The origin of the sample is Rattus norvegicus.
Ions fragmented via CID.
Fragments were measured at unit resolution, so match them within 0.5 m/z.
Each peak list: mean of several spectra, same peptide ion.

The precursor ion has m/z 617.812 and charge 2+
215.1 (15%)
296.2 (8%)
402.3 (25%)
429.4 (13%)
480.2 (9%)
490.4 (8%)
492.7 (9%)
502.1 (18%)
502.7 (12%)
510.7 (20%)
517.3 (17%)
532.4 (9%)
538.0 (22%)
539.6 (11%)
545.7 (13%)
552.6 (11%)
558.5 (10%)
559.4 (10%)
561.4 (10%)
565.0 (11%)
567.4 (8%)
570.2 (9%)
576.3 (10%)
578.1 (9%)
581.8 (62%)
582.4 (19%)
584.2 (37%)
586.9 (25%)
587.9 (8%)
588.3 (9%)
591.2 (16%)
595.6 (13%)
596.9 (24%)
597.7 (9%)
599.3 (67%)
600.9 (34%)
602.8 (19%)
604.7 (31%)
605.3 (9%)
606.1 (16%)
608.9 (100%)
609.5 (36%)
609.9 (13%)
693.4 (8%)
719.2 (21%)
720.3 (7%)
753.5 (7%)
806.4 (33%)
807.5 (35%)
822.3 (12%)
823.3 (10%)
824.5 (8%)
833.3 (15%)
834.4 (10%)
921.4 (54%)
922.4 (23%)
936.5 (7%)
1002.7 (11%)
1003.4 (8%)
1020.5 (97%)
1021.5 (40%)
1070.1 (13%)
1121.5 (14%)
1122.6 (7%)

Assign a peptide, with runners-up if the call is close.
1. ITVDSTTDGPTK (confident)

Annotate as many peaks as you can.
215.1 b2; 296.2 b3-H2O; 402.3 y4; 517.3 y5; 561.4 y11++; 599.3 b6-H2O; 608.9 precursor-H2O++; 806.4 y8; 833.3 b8; 834.4 b8 iso1; 921.4 y9; 922.4 y9 iso1; 1003.4 y10-NH3; 1020.5 y10; 1021.5 y10 iso1; 1121.5 y11; 1122.6 y11 iso1